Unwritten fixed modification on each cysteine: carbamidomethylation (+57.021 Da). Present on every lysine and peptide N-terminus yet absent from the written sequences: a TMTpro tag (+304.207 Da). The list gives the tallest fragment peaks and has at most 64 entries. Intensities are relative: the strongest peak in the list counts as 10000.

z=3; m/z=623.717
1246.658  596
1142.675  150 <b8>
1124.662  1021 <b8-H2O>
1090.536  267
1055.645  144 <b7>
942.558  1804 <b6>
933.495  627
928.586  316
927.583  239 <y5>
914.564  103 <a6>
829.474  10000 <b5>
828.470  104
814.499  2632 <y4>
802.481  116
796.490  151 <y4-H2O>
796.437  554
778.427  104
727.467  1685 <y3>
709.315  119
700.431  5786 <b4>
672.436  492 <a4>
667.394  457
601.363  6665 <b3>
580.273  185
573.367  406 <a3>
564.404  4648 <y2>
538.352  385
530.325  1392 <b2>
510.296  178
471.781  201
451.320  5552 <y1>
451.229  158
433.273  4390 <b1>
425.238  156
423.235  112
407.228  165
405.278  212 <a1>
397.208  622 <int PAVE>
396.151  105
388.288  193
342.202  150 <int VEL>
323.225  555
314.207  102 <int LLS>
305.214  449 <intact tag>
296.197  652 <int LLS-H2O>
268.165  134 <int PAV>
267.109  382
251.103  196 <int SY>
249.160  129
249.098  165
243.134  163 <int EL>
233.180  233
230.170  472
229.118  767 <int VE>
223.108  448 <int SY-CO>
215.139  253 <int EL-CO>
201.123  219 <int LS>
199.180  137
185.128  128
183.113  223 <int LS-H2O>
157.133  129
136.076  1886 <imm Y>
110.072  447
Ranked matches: {"QPAVELLSYLK": "confident, 99%"}
Modified residues: only the fixed ones; Elemental formula: C75[13C]14H147N15[15N]4O23; Organism: Python bivittatus; Observed mass: 1868.129 Da

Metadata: The sample was sourced from Python bivittatus. Sample conditions: material: heart ventricle tissue; mixed: pooled feeding timepoints (TMT multiplex). The sample was digested using trypsin. For these measurements the instrument was Q Exactive HF-X. Fragment m/z values are singly charged equivalents where a charge could be assigned, and as recorded otherwise.